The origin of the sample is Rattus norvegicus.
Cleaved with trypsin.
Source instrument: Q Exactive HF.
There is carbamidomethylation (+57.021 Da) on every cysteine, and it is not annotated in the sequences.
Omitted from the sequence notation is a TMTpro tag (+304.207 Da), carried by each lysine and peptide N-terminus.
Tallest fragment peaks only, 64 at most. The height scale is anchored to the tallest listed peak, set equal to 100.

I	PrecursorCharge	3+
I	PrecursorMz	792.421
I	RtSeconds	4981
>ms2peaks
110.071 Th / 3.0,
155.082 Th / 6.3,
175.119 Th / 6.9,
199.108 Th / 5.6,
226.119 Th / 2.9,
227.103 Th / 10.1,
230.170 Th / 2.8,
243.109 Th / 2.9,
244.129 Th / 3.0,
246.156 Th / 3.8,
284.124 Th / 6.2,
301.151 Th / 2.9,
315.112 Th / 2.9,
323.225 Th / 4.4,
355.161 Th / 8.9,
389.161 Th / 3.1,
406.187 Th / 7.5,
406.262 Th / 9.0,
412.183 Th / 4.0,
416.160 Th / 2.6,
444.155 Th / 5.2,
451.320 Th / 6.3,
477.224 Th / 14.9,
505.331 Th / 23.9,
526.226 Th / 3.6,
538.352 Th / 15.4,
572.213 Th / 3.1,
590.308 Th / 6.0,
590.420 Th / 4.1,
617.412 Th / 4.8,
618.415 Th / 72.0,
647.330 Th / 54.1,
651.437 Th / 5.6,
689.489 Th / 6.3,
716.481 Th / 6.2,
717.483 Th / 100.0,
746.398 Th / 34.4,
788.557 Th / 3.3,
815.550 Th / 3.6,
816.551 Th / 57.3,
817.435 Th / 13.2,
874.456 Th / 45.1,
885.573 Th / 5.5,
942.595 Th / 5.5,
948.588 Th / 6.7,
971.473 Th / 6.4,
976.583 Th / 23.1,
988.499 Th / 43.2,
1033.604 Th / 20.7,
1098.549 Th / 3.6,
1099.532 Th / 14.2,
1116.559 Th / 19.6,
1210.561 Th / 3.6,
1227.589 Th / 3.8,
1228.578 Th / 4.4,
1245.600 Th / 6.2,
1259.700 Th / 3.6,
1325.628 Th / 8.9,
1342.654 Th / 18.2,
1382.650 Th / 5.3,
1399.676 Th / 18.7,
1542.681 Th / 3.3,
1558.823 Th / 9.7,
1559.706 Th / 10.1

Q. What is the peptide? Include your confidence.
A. TVLVVCGPEQNGAVGLACAR
Certainty: 99%

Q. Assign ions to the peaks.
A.
| m/z | ion |
|---|---|
| 717.483 | b4 |
| 618.415 | b3 |
| 816.551 | b5 |
| 647.330 | y6 |
| 874.456 | y9 |
| 988.499 | y10 |
| 746.398 | y7 |
| 505.331 | b2 |
| 976.583 | b6 |
| 1033.604 | b7 |
| 1116.559 | y11 |
| 1399.676 | y14 |
| 1342.654 | y13 |
| 477.224 | y4 |
| 1099.532 | y11-NH3 |
| 817.435 | y8 |
| 227.103 | int PE |
| 1559.706 | y15 |
| 1558.823 | b12 |
| 406.262 | b1 |
| 355.161 | int PEQ |
| 1325.628 | y13-NH3 |
| 406.187 | y3 |
| 175.119 | y1 |
| 948.588 | a6 |
| 971.473 | y10-NH3 |
| 155.082 | int GP |
| 689.489 | a4 |
| 1245.600 | y12 |
| 284.124 | int GPE |
| 590.308 | y5 |
| 199.108 | int PE-CO |
| 1382.650 | y14-NH3 |
| 444.155 | int CGPE |
| 1228.578 | y12-NH3 |
| 590.420 | a3 |
| 412.183 | int GPEQ |
| 246.156 | y2 |
| 1227.589 | y12-H2O |
| 1259.700 | b9 |
| 526.226 | int PEQNG |
| 788.557 | a5 |
| 1542.681 | y15-NH3 |
| 389.161 | y3-NH3 |
| 243.109 | int QN |
| 315.112 | int CGP |